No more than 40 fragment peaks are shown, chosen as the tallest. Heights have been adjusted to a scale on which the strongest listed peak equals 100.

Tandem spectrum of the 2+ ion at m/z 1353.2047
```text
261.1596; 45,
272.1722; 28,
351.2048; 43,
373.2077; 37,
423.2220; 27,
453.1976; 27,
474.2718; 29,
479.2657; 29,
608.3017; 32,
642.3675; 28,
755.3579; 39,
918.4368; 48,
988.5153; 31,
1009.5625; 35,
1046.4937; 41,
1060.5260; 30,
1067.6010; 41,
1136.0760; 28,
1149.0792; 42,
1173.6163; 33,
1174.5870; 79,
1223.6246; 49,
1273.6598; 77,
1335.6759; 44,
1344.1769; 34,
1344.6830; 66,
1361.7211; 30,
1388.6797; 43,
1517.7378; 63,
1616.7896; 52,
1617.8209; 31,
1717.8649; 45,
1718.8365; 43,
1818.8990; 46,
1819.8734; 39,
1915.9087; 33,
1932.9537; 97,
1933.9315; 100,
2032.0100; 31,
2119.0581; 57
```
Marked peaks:
y3+ 351.20
y4+ 479.27
y5+ 608.30
y6+ 755.36
y7+ 918.44
y8+ 1046.49
y9+ 1174.59
y10+ 1273.66
y11+ 1388.68
y12+ 1517.74
y13+ 1616.79
y14+ 1717.86
y15+ 1818.90
y16+ 1932.95
y17+ 2032.01
y18+ 2119.06
b2+ 261.16
b5+ 474.27
y16-NH3+ 1915.91
y20-H2O++ 1136.08
precursor-H2O++ 1344.18
precursor-NH3++ 1344.68
Potential peptides:
1. IFVGGLSVNTTVEDVKQYFEQFGK, probability 99%
PTMs: none; Formula: C125H189N29O38; Calculated mass: 2704.3748 Da; Share of listed intensity explained: 60%; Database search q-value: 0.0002; Source protein: RNA-binding protein Musashi homolog 1 (MSI1, O43347); Protein's organism: Homo sapiens; Observed mass: 2704.395 Da; Stretches of unproven order: I1-F2, V3-G5, F22-K24

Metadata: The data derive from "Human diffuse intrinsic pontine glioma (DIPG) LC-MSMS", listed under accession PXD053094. The sample was taken from Homo sapiens. Peptides were produced with trypsin as the protease. The peptide ions were fragmented by HCD; the mass spectrometer was Q Exactive HF.